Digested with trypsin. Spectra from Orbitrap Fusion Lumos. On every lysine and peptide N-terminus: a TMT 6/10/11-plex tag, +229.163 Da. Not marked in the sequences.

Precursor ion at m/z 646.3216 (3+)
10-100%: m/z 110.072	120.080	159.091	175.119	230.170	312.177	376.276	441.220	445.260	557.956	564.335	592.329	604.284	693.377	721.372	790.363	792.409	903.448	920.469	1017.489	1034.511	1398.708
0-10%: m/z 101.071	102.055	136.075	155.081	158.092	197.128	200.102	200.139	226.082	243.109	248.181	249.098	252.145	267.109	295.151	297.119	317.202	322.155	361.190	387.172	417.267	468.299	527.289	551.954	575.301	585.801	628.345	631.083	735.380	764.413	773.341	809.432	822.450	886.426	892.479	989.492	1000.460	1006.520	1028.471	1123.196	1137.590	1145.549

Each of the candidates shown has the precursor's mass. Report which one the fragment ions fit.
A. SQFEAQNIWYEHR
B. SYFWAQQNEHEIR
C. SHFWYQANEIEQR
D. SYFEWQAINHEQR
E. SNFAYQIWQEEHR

Select A (SQFEAQNIWYEHR).

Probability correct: 99%
Assigned peaks: {"b4": 721.372, "y5": 790.363, "b2": 445.260, "b3": 592.329, "y4": 604.284, "b5": 792.409, "y2": 312.177, "y1": 175.119, "whole tag": 230.170, "b7": 1034.511, "b6": 920.469, "imm(F)": 120.080, "y7": 1017.489, "imm(W)": 159.091, "a4": 693.377, "a3": 564.335, "imm(H)": 110.072, "y3": 441.220, "y6": 903.448, "y5-NH3^2": 387.172, "b1": 317.202, "y5-NH3": 773.341, "QN internal": 243.109, "AQ internal": 200.102, "y2-NH3": 295.151, "b3-NH3": 575.301, "a5": 764.413, "imm(E)": 102.055, "a2": 417.267, "imm(Y)": 136.075, "EH-H2O internal": 249.098, "imm(Q)": 101.071, "a7": 1006.520, "y1-NH3": 158.092, "EH internal": 267.109, "y8": 1145.549, "y7-NH3": 1000.460, "y6-NH3": 886.426}